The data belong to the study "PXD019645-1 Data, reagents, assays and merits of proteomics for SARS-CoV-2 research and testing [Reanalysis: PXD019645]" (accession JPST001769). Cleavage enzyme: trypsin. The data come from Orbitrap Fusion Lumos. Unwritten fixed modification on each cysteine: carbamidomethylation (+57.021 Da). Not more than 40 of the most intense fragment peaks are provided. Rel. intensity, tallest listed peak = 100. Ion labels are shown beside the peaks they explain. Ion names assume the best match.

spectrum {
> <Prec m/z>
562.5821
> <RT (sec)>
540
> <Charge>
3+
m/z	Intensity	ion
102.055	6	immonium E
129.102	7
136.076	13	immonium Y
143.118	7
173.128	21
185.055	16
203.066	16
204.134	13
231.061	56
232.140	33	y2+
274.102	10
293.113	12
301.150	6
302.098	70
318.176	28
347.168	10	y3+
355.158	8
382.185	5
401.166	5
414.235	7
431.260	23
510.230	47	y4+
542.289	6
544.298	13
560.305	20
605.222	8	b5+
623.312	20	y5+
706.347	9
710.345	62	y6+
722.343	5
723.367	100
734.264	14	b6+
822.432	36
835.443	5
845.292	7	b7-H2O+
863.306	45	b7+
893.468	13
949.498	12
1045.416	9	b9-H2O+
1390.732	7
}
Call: KDDMDEEISIYDGR [very strong, 99%]
Precursor error: -0.3 ppm; Intensity explained: 34%; Bond coverage: 8 of 13; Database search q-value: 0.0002; Order not fixed by the main ion series: K1-D5, G13-R14